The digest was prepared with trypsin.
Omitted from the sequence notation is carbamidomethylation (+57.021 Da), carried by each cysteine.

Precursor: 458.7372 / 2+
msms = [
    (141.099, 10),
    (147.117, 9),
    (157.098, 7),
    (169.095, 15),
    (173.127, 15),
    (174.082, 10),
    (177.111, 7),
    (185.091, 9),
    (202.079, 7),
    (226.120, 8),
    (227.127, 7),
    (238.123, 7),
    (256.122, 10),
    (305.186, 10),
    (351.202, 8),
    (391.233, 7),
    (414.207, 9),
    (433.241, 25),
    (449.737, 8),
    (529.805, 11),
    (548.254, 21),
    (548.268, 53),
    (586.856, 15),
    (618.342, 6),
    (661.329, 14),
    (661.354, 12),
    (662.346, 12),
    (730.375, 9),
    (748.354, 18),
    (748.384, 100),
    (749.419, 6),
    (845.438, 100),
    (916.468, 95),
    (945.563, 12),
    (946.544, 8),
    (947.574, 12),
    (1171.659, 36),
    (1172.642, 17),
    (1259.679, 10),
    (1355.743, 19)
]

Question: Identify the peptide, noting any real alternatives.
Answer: APSLN(deam)GASAK [99%]

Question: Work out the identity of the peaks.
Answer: int. PS-CO (157.10), b2 (169.10), int. PS (185.09), b4-H2O (351.20), y5 (433.24), precursor-H2O^2+ (449.74), y6 (548.27), y7 (661.35), y8-H2O (730.38), y8 (748.38), y9 (845.44)

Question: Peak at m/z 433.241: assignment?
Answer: The peak at m/z 433.241 is y5: the last 5 residues (GASAK), charge 1+.

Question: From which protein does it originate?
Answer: Glutamyl-tRNA(Gln) amidotransferase subunit A (gatA, P56114, Helicobacter pylori), residues 37 to 46.

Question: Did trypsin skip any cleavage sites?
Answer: Zero missed sites.

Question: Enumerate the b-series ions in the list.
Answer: b2.